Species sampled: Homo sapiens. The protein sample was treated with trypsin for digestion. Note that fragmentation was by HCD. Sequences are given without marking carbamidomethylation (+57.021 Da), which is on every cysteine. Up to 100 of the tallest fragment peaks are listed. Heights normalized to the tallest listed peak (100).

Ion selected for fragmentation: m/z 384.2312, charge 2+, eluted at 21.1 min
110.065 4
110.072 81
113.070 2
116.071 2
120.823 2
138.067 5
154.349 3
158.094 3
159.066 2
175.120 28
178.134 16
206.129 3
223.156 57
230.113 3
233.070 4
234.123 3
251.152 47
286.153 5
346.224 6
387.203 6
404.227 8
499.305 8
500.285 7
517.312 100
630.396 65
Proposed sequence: HLLTQR
Conf.: 90%
Other contenders: HILTQR (prob. 10%)
Modifications: none; Calculated mass: 766.4450 Da; Mass error: +3.7 ppm; Bond coverage: 4 of 5; Measured neutral mass: 766.448 Da; Residues the ladder does not order: T4-Q5
Ions assigned for the leading candidate: immonium H = 110.072, y1-NH3 = 158.094, y1 = 175.120, a2 = 223.156, TQ internal = 230.113, b2 = 251.152, y2-NH3 = 286.153, b3-H2O = 346.224, y3-NH3 = 387.203, y3 = 404.227, y4-H2O = 499.305, y4-NH3 = 500.285, y4 = 517.312, y5 = 630.396